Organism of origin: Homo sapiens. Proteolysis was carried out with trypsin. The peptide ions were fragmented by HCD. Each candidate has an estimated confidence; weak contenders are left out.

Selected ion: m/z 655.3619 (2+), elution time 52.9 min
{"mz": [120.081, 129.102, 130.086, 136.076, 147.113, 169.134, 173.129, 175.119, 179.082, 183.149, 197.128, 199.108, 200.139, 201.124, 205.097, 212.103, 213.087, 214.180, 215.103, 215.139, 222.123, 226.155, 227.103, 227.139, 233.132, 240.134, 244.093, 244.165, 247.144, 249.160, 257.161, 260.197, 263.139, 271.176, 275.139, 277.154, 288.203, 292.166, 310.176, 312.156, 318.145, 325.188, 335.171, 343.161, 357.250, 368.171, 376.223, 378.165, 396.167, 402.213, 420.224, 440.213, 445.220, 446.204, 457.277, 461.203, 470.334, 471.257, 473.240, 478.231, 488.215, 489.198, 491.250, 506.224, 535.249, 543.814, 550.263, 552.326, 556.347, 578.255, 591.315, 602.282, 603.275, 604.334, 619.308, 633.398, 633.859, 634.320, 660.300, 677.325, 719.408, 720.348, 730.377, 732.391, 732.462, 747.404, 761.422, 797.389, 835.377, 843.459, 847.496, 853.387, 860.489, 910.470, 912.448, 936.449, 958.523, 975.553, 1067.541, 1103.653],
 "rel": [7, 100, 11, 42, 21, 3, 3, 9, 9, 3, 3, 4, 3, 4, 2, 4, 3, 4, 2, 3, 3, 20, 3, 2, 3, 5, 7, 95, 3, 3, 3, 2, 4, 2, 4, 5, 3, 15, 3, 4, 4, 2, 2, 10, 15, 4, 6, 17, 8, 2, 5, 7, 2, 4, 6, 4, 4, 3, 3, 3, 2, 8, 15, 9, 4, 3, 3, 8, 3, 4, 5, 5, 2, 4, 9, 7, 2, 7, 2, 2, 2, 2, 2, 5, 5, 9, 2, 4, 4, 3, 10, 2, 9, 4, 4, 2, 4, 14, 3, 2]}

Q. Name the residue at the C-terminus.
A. Lysine, i.e. K.

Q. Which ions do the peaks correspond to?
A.
m/z 147.113: y_1
m/z 244.165: y_2
m/z 357.250: y_3
m/z 470.334: y_4
m/z 633.398: y_5
m/z 732.462: y_6
m/z 847.496: y_7
m/z 975.553: y_8
m/z 1103.653: y_9
m/z 552.326: y_9²⁺
m/z 335.171: b_2
m/z 578.255: b_4
m/z 677.325: b_5
m/z 129.102: y_1-H2O
m/z 130.086: y_1-NH3
m/z 226.155: y_2-H2O
m/z 227.139: y_2-NH3
m/z 958.523: y_8-NH3
m/z 543.814: y_9-NH3²⁺
m/z 318.145: b_2-NH3
m/z 445.220: b_3-H2O
m/z 446.204: b_3-NH3
m/z 660.300: b_5-NH3
m/z 936.449: b_7-NH3
m/z 179.082: a_1
m/z 550.263: a_4
m/z 343.161: internal QDV
m/z 376.223: internal VYL
m/z 378.165: internal DVY
m/z 471.257: internal KQDV
m/z 491.250: internal DVYL
m/z 506.224: internal QDVY
m/z 136.076: immonium Y

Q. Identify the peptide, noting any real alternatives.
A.
#1 [Carbamyl]-YKQDVYLLPK, probability 0.99